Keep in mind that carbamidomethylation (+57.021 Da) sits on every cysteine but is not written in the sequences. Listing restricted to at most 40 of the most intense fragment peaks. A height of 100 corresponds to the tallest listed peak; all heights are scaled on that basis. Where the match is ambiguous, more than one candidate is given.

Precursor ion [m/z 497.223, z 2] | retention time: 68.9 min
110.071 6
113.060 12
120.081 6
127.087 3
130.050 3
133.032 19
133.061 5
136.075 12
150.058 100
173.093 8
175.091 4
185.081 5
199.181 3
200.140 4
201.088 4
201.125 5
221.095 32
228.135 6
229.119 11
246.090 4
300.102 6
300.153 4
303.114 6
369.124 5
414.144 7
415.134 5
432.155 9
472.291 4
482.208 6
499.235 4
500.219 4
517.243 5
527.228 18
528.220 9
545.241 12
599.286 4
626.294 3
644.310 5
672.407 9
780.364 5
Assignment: EGMNIVEAM - 99%
Modifications: none
Intensity explained: 65%
Bonds covered: 5 of 8
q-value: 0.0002
Ions assigned: y1 150.058 | y2 221.095 | b4 432.155 | b5 545.241 | b6 644.310 | b3-H2O 300.102 | b4-H2O 414.144 | b5-H2O 527.228 | b6-H2O 626.294 | a5 517.243 | internal EA-CO 173.093 | internal NI-CO 200.140 | internal EA 201.088 | internal VE-CO 201.125 | internal NI 228.135 | internal VE 229.119 | internal MN 246.090 | internal VEA 300.153 | internal GMN 303.114

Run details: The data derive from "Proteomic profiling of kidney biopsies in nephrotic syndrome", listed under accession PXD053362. Organism of origin: Homo sapiens. Protein digestion was performed with trypsin. The peptide ions were fragmented by HCD; the mass spectrometer was Orbitrap Exploris 480.